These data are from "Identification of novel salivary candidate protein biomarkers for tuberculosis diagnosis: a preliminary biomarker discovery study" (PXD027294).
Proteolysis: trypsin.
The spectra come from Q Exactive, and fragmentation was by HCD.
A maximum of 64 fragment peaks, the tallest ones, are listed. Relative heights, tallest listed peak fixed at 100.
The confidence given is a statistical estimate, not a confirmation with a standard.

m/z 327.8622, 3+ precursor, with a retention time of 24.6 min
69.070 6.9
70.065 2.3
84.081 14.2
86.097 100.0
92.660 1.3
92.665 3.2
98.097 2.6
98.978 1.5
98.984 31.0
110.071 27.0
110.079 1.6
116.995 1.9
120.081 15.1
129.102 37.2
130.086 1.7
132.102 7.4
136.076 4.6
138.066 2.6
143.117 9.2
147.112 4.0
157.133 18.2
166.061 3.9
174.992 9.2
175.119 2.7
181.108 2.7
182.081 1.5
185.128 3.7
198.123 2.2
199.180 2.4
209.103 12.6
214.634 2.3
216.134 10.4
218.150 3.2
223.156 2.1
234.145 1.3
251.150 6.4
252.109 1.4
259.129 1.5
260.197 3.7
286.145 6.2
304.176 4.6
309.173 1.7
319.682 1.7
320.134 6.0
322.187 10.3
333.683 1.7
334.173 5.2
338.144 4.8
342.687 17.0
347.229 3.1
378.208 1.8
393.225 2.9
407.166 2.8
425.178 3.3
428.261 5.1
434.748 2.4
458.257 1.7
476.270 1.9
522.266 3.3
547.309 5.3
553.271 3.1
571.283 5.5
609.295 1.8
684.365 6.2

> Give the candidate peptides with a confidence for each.
IAIHAESKL, 99%

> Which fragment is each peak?
y1 +L at 132.102; y2 +K at 260.197; y3 +S at 347.229; y4 +E at 476.270; y5 +A at 547.309; y6 +H at 684.365; y6++ at 342.687; y8++ +AI at 434.748; b2 +IA at 185.128; y4-H2O at 458.257; y6-H2O++ at 333.683; y6-NH3++ at 334.173; b6-H2O++ at 309.173; a2 at 157.133; prec-NH3+++ at 322.187; HA-CO internal at 181.108; SK-H2O internal at 198.123; HA internal at 209.103; SK internal at 216.134; IH-CO internal at 223.156; IH internal at 251.150; HAE-H2O internal at 320.134; HAE internal at 338.144; AIHA internal at 393.225; HAES internal at 425.178; imm K-NH3 at 84.081; imm L/I at 86.097; imm H at 110.071

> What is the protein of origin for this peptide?
Pancreatic alpha-amylase (AMY2A, P04746), residues 503 to 511 (not unique: other genes encoding it, 2).